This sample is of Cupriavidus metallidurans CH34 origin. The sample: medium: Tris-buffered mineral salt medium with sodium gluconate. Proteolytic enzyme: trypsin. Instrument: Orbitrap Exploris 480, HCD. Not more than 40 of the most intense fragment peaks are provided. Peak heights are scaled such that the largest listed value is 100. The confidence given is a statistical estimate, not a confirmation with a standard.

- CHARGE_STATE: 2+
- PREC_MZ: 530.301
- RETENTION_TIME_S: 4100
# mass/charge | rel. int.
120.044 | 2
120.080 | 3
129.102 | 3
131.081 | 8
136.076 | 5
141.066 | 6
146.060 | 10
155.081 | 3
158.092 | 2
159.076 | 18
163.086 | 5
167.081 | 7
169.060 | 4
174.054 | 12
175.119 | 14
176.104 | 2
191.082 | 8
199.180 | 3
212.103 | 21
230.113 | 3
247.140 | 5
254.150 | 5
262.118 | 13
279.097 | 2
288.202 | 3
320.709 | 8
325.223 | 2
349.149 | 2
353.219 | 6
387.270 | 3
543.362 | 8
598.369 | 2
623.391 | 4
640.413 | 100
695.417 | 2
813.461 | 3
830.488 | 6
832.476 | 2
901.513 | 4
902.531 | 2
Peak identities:
175.119,y1
288.202,y2
387.270,y3
543.362,y5
640.413,y6
320.709,y6(2+)
830.488,y7
159.076,b2
230.113,b3
158.092,y1-NH3
623.391,y6-NH3
813.461,y7-NH3
141.066,b2-H2O
212.103,b3-H2O
131.081,a2
155.081,int PG
254.150,int PGV
262.118,int AW[+3.9949]
349.149,int SAW[+3.9949]
353.219,int PGVV
Rank 1: ASAW[+3.9949]PGVVIR
Chance of being right: 90%
PTMs: oxidation to kynurenine on W4 | Theoretical neutral mass: 1058.5873 Da | Bonds covered: 7 of 9 | Source protein: Carbonic anhydrase/acetyltransferase, isoleucine patch superfamily (paaY, Q1LPI1) | Residues: 35-44